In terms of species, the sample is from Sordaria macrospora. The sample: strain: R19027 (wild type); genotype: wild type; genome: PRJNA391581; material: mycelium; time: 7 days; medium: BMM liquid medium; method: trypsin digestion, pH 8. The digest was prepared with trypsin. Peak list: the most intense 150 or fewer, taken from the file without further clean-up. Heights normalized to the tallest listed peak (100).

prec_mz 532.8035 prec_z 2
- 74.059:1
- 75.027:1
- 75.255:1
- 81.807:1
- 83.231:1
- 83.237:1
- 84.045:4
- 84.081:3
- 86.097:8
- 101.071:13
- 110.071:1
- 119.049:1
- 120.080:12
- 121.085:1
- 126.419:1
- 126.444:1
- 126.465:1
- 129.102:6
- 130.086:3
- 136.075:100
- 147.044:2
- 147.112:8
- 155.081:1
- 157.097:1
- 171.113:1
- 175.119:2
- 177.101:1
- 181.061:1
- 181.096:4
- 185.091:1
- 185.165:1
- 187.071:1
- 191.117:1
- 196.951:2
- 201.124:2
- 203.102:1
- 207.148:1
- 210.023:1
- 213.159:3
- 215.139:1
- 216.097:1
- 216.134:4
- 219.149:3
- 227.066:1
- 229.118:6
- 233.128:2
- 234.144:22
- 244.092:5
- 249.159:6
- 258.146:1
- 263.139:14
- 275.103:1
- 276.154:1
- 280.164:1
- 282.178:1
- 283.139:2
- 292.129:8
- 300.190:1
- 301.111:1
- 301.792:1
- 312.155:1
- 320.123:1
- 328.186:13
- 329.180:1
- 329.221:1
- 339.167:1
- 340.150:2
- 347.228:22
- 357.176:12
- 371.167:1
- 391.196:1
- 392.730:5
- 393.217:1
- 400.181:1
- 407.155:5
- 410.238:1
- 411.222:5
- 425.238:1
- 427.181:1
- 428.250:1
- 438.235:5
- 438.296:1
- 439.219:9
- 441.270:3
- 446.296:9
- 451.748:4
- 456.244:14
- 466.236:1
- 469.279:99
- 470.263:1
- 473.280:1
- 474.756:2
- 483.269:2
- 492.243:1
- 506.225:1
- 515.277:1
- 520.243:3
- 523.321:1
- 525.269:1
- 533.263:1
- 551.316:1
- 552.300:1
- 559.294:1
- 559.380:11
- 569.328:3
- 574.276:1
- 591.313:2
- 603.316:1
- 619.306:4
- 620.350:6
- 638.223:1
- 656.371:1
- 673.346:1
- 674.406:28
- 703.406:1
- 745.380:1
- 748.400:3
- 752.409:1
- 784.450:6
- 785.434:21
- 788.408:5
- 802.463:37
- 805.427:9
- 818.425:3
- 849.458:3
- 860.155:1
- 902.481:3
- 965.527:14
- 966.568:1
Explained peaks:
mz,ion
147.11,y(1) +K
234.14,y(2) +S
347.23,y(3) +I
446.30,y(4) +V
559.38,y(5) +L
674.41,y(6) +D
802.46,y(7) +Q
965.53,y(8) +Y
483.27,y(8)^2
263.14,b(2) +VY
391.20,b(3) +Q
506.23,b(4) +D
619.31,b(5) +L
129.10,y(1)-H2O
130.09,y(1)-NH3
216.13,y(2)-H2O
329.22,y(3)-H2O
215.14,y(4)-NH3^2
784.45,y(7)-H2O
785.43,y(7)-NH3
392.73,y(7)-H2O^2
474.76,y(8)-NH3^2
591.31,a(5)
185.17,LV-CO internal
201.12,IS internal
213.16,LV internal
216.10,QD-CO internal
229.12,DL internal
244.09,QD internal
282.18,VIS-H2O internal
292.13,YQ internal
300.19,VIS internal
328.19,DLV internal
357.18,QDL internal
407.16,YQD internal
441.27,DLVI internal
456.24,QDLV internal
84.05,Imm-Q-NH3
84.08,Imm-K-NH3
86.10,Imm-L/I
101.07,Imm-Q
136.08,Imm-Y
Suggested sequence: VYQDLVISK (prob. 99%)
Modified residues: none
Formula: C49H81N11O15
Intensity explained: 64%
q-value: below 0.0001
Protein match: MYND-type domain-containing protein (SMACR_05877, A0A8S8ZI91)
Protein's organism: Sordaria macrospora
Measured neutral mass: 1063.592 Da
Order taken from the database: none
Further peaks fit a co-eluting peptide: YPGQFANLR (2+), giving y(1) 175.12, y(4) 473.28, y(5) 620.35, y(7) 805.43, y(8) 902.48